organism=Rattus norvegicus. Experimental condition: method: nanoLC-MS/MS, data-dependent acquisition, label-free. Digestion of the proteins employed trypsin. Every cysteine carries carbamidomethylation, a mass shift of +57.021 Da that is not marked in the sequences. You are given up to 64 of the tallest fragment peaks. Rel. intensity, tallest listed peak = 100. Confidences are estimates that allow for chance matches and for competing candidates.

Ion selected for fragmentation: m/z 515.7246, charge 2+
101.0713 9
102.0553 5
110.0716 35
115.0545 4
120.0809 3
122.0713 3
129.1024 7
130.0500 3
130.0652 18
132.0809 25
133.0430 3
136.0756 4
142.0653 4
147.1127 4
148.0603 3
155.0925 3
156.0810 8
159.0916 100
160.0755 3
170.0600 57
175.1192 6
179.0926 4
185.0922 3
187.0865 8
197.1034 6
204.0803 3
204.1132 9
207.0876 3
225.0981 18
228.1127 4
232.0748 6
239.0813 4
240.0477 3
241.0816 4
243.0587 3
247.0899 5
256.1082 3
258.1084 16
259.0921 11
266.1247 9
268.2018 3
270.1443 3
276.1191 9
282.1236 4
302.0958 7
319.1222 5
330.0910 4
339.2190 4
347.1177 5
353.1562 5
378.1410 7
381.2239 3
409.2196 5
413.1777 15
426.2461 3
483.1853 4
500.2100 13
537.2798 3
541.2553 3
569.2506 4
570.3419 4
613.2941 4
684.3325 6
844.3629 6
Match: WCALSHQE - near certain, 99%
Modified residues: only the fixed ones; Molecular formula: C44H63N13O14S; Calculated monoisotopic mass: 1029.4338 Da; Matched intensity: 55%; Observed mass: 1029.435 Da; Residues whose order the peaks leave open: none
Peak labels:
m/z 101.0713: imm. Q
m/z 102.0553: imm. E
m/z 110.0716: imm. H
m/z 130.0500: y1-H2O
m/z 133.0430: imm. C(cam)
m/z 148.0603: y1
m/z 159.0916: imm. W
m/z 197.1034: int(SH-CO)
m/z 204.0803: int(CA-CO)
m/z 207.0876: int(SH-H2O)
m/z 225.0981: int(SH)
m/z 232.0748: int(CA)
m/z 258.1084: y2-H2O
m/z 259.0921: y2-NH3
m/z 266.1247: int(HQ)
m/z 276.1191: y2
m/z 319.1222: a2
m/z 347.1177: b2
m/z 353.1562: int(SHQ)
m/z 409.2196: int(ALSH)
m/z 413.1777: y3
m/z 483.1853: y4-NH3
m/z 500.2100: y4
m/z 613.2941: y5
m/z 684.3325: y6
m/z 844.3629: y7